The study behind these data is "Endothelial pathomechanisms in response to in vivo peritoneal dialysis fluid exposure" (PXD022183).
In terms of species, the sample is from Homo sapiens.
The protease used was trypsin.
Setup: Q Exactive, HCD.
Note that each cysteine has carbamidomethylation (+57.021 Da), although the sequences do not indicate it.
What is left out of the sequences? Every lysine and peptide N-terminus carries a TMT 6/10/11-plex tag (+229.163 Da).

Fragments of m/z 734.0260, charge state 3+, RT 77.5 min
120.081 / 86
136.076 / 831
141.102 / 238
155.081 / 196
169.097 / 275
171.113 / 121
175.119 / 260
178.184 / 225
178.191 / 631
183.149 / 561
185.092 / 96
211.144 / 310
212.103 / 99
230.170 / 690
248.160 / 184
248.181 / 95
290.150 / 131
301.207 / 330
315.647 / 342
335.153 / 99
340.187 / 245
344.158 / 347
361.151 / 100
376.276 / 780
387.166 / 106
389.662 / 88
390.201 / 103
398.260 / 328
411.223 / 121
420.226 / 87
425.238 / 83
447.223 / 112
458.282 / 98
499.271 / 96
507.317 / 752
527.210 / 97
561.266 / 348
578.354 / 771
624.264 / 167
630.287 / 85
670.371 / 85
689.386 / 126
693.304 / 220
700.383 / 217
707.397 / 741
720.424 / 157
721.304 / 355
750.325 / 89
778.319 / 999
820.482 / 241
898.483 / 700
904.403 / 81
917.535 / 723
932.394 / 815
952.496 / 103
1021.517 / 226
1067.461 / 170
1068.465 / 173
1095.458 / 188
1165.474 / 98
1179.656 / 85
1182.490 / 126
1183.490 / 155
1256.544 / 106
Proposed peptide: CGNCGPGYSTPLEAMK - 0.99
Mods: only the fixed ones | Elemental formula: C87[13C]8H152N22[15N]2O29S3 | Calculated mass: 2199.0528 Da | Share of listed intensity explained: 63% | Protein match: Methanethiol oxidase (SELENBP1, Q13228) | Measured neutral mass: 2199.056 Da | Residues the ladder does not order: P6-G7
What each peak is: imm Y 136.076, int. GP 155.081, int. PL-CO 183.149, int. PL 211.144, int. GPG 212.103, tag ion 230.170, int. PLE 340.187, y1 376.276, b1 390.201, int. PLEA 411.223, b2 447.223, y2 507.317, b3 561.266, y3 578.354, y4-H2O 689.386, a4 693.304, y4 707.397, b4 721.304, a5 750.325, b5 778.319, y5 820.482, a7 904.403, y6 917.535, b7 932.394, a8 1067.461, a8 isotope 1068.465, b8 1095.458, b9 1182.490, b9 isotope 1183.490